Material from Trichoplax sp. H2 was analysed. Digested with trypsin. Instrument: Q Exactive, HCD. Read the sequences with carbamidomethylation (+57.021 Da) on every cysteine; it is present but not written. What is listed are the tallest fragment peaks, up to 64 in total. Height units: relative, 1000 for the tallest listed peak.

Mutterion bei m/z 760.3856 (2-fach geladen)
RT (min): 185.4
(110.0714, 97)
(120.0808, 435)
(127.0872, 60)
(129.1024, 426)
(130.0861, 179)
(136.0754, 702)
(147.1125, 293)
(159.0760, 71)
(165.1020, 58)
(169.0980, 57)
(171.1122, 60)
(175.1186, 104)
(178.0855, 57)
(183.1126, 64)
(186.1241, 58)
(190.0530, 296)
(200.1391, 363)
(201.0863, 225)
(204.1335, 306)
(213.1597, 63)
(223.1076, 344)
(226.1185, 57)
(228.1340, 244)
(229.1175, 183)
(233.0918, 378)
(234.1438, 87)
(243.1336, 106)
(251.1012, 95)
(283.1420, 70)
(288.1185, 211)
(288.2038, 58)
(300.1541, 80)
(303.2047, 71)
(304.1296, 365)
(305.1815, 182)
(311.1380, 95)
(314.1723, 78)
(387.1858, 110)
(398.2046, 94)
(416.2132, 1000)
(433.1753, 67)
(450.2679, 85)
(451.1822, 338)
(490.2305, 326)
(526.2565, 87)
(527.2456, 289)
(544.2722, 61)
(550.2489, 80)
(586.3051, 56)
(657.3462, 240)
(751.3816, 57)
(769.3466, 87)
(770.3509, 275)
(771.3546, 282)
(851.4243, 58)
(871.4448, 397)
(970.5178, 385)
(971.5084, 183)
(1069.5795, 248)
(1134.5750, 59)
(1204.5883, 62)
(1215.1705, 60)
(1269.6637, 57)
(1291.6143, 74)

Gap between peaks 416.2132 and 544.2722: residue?
The observed gap, 128.0590, agrees with the residue mass of glutamine (Q), 128.0586.

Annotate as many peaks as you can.
147.11: y(1), 204.13: y(2), 416.21: y(4), 544.27: y(5), 657.35: y(6), 871.44: y(8), 970.52: y(9), 1069.58: y(10), 1269.66: y(12), 251.10: b(2), 451.18: b(4), 550.25: b(5), 129.10: y(1)-18, 130.09: y(1)-17, 186.12: y(2)-18, 398.20: y(4)-18, 526.26: y(5)-18, 527.25: y(5)-17, 233.09: b(2)-18, 304.13: b(3)-18, 433.18: b(4)-18, 223.11: a(2), 751.38: precursor-18^2, 159.08: int. SA, 201.09: int. AE, 213.16: int. VI, 226.12: int. QP, 229.12: int. EV, 288.12: int. SAE, 300.15: int. AEV, 314.17: int. VVD, 387.19: int. SAEV, 136.08: Y immonium

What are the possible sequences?
YSAEVVDVIQPDGK
Estimated probability: 0.99

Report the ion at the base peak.
The peak at m/z 416.2132 is y(4): the last 4 residues (PDGK), charge 1+.

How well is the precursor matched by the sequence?
Using the theoretical m/z of 760.3856, one obtains an error of 0.0 ppm.